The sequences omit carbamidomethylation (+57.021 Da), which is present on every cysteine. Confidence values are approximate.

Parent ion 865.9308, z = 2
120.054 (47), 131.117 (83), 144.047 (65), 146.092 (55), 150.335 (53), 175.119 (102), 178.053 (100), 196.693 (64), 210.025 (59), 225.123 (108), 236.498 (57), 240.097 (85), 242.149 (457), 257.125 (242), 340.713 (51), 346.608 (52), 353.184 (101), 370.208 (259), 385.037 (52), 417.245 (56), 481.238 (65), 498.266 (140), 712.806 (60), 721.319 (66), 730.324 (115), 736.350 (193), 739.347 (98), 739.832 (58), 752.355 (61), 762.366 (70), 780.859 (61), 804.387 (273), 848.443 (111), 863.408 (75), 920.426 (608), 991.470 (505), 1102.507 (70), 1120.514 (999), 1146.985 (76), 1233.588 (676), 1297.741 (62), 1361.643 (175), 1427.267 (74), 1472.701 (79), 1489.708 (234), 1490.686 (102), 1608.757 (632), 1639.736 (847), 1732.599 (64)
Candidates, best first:
1. LQQQIEAGTSEEEIR [99%]
Modifications: none
Chemical formula: C71H119N21O29
Precursor error: -0.7 ppm
Bond coverage: 10 of 14
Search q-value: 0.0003
Protein match: DUF1343 domain-containing protein (BKM63_23285, A0A1J7CDY7)
Protein's organism: Flavobacterium johnsoniae
Neutral mass: 1729.847 Da
Stretches of unproven order: L1-Q2, S10-E12, E13-I14
Fragment matches: {"175.12": "y1", "225.12": "b2-NH3", "242.15": "b2", "257.13": "internal QQ", "353.18": "b3-NH3", "370.21": "b3", "417.25": "y3", "481.24": "b4-NH3", "498.27": "b4", "736.35": "y13-H2O 2+", "762.37": "y6", "863.41": "y7", "920.43": "y8", "991.47": "y9", "1102.51": "y10-H2O", "1120.51": "y10", "1233.59": "y11", "1361.64": "y12", "1472.70": "y13-NH3", "1489.71": "y13"}

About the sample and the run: Sample: Flavobacterium johnsoniae. Recorded for this sample: strain: CJ1827 (streptomycin-resistant derivative of ATCC 17061); material: cell lysate; medium: Casitone Yeast Extract (CYE); extract: anti-GFP co-immunoprecipitation after DSSO cross-linking. Protein cleavage by trypsin. Measurements were performed with Q Exactive Plus as the instrument. Peaks come from MaxQuant's processed lists, in which most multiply charged fragments are given as 1+.